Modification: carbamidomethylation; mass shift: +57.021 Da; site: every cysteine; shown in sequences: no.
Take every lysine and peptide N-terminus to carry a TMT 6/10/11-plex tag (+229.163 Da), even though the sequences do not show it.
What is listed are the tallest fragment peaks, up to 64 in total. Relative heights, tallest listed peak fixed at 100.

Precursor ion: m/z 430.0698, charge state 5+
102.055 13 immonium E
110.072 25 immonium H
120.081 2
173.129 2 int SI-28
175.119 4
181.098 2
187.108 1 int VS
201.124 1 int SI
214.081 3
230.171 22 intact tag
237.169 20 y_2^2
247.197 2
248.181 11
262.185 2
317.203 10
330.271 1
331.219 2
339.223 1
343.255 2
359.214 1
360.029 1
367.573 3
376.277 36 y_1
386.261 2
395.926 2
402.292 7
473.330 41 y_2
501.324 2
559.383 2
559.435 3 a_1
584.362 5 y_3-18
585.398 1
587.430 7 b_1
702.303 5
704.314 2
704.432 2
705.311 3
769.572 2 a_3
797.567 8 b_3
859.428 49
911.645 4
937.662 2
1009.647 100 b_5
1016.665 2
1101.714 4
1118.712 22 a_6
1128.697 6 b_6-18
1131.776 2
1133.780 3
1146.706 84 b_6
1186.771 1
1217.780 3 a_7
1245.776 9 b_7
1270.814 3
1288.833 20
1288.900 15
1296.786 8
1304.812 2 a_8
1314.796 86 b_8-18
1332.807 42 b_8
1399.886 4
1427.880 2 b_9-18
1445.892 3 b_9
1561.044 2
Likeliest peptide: KPLPDHVSIVEPK
Probability correct: 0.99
Not ruled out: none close
Chemical formula: C91[13C]12H171N20[15N]3O25
Intensity explained: 74%
Backbone bonds with an ion: 9 of 12
From protein: Small ribosomal subunit protein uS3 (RPS3, P23396)
Residues: 202-214
Protein's organism: Homo sapiens
Observed mass: 2145.313 Da
Residues whose order the peaks leave open: P2-L3, P4-D5, V10-E11

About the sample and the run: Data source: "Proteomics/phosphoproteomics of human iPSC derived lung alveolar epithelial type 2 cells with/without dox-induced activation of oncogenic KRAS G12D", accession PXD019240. The origin of the sample is Homo sapiens. The sample: strain: iPSC line with NKX2-1 GFP and SFTPC tdTomato reporters; material: iPSC-derived alveolar epithelial type 2 cells; genotype: doxycycline-inducible KRAS G12D in AAVS1; extract: whole proteome; tmt mix: doxycycline vs vehicle. Proteins were subjected to digestion with trypsin. The mass spectrometer was Q Exactive HF-X. Charge deconvolution was applied to those fragments whose charge was readable.